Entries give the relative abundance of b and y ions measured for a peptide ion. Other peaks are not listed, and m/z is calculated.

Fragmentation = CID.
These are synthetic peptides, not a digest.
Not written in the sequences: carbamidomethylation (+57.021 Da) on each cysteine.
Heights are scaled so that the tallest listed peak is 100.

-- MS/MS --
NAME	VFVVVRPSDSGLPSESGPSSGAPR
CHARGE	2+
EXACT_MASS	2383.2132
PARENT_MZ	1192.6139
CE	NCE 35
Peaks
999.5622	100 [b(9)]
1385.6655	89 [y(15)]
815.4006	20 [y(9)]
1684.7773	16 [y(18)]
1128.5280	15 [y(12)]
1569.8271	12 [b(15)]
1256.6997	9 [b(12)]
700.4504	8 [b(6)]
1298.6335	4 [y(14)]
728.3686	3 [y(8)]
1143.6157	3 [b(11)]
445.2809	2 [b(4)]
671.3471	2 [y(7)]
797.5032	2 [b(7)]
970.4771	2 [y(20)++]
1020.0112	2 [y(21)++]
1069.5454	2 [y(22)++]
1086.5942	2 [b(10)]
1241.6121	2 [y(13)]
1500.6925	2 [y(16)]
1656.8591	2 [b(16)]
1713.8806	2 [b(17)]
346.2125	1 [b(3)]
400.2303	1 [y(4)]
544.3494	1 [b(5)]
857.4440	1 [b(17)++]
884.5353	1 [b(8)]
920.9428	1 [y(19)++]
944.4432	1 [y(10)]
1440.7845	1 [b(14)]
1587.7245	1 [y(17)]

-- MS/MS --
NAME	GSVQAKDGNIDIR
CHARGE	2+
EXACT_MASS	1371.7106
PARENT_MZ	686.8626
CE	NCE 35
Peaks
802.4053	100 [y(7)]
288.2030	66 [y(2)]
930.5003	61 [y(8)]
1001.5374	58 [y(9)]
1085.5222	52 [b(11)]
565.3016	20 [y(10)++]
614.8359	17 [y(11)++]
443.2249	16 [b(5)]
403.2299	15 [y(3)]
516.3140	9 [y(4)]
630.3569	9 [y(5)]
658.3519	8 [y(12)++]
1129.5961	8 [y(10)]
501.2724	7 [y(9)++]
970.4952	7 [b(10)]
1198.6062	7 [b(12)]
571.3198	6 [b(6)]
372.1878	5 [b(4)]
857.4112	5 [b(9)]
244.1292	4 [b(3)]
344.1928	3 [y(6)++]
465.7538	3 [y(8)++]
599.8068	3 [b(12)++]
743.3682	3 [b(8)]
485.7513	2 [b(10)++]
543.2647	2 [b(11)++]
343.6770	1 [b(7)++]
401.7063	1 [y(7)++]
1228.6644	1 [y(11)]

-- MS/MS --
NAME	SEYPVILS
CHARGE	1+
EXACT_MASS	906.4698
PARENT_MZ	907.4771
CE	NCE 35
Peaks
802.4345	100 [b(7)]
689.3505	64 [b(6)]
528.3392	30 [y(5)]
691.4025	14 [y(6)]
576.2664	11 [b(5)]
380.1452	2 [b(3)]
477.1980	2 [b(4)]